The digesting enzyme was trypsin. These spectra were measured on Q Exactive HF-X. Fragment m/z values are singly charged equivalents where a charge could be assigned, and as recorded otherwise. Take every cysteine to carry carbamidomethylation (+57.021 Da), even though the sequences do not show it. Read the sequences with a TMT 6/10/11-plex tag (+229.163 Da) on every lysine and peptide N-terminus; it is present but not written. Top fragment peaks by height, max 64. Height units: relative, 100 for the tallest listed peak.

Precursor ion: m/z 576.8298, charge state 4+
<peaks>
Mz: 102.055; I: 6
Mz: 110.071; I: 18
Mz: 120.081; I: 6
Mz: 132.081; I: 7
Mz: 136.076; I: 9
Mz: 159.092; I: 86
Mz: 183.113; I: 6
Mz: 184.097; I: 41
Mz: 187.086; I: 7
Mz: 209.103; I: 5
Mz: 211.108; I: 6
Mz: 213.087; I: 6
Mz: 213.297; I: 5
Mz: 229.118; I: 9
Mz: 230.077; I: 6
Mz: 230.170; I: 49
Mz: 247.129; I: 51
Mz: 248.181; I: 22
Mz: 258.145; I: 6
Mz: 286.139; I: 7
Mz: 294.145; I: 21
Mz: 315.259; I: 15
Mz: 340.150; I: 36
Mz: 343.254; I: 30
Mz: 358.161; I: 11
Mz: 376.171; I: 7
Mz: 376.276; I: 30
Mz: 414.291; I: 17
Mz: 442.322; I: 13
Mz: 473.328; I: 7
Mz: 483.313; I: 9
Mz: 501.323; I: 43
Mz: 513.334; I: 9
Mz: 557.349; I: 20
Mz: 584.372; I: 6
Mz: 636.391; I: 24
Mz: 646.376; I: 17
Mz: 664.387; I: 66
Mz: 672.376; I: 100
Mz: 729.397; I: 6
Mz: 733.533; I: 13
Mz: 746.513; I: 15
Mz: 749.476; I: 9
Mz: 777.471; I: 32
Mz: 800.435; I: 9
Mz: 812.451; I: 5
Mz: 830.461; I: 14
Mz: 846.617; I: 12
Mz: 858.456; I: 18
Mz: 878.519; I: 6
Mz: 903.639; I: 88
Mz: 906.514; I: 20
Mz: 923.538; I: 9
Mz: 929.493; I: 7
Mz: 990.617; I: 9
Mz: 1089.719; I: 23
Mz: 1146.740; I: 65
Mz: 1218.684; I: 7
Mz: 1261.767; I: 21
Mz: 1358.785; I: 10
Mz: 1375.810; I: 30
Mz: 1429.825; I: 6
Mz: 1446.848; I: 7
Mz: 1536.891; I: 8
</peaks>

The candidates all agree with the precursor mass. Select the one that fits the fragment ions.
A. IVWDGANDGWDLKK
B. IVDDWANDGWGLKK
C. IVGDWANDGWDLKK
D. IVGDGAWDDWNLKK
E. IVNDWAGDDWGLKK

Best fit: B
Ion types: b and y; matched: 6 for A, 15 for B, 6 for C, 7 for D and 7 for E.

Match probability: 99%
Peak labels: imm W = 159.092, int(ND) = 230.077, whole tag = 230.170, a1 = 315.259, b1 = 343.254, y1 = 376.276, b2 = 442.322, b3 = 557.349, b4 = 672.376, y2 = 733.533, a5 = 830.461, y3 = 846.617, b5 = 858.456, y4 = 903.639, b6 = 929.493, y5 = 1089.719, y6 = 1146.740, y7 = 1261.767, y8-NH3 = 1358.785, y8 = 1375.810, y9-NH3 = 1429.825, y9 = 1446.848